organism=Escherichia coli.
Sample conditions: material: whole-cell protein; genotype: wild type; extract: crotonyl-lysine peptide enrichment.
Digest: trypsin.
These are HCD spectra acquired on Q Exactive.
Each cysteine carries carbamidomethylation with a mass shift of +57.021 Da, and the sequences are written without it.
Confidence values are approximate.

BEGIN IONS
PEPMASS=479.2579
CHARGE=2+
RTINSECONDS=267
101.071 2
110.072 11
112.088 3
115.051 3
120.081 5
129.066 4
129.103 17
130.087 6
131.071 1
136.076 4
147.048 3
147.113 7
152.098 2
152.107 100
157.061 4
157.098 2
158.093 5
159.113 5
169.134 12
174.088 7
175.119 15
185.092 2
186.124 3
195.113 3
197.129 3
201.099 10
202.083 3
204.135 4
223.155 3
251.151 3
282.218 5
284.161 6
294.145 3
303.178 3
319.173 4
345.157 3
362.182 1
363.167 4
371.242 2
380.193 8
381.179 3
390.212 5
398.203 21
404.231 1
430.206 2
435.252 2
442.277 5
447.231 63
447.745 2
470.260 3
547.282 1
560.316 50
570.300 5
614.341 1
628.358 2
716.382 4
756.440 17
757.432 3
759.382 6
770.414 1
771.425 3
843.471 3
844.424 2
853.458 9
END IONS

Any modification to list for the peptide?
Yes, record crotonylation on K3.

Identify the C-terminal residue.
That is arginine (R).

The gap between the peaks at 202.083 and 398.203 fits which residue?
The gap amounts to 196.120; the matching residue is lysine (K) with crotonylation at residue mass 196.121.

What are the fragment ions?
y1: 175.119
y3: 319.173
y4: 390.212
y5: 447.231
y6: 560.316
y7: 756.440
y8: 843.471
b2: 202.083
b3: 398.203
y1-17: 158.093
y5-17: 430.206
b3-18: 380.193
b3-17: 381.179
a2: 174.088
GA-28 internal: 101.071
GA internal: 129.066
SK(cr) internal: 284.161
imm(R-17): 112.088

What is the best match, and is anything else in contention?
1. NSK(cr)IGAGSR 0.99

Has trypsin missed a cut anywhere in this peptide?
The peptide contains none.

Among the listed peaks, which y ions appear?
y1, y3, y4, y5, y6, y7 and y8.

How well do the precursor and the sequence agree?
The m/z should be 479.2592 in theory, so the error is -2.8 ppm.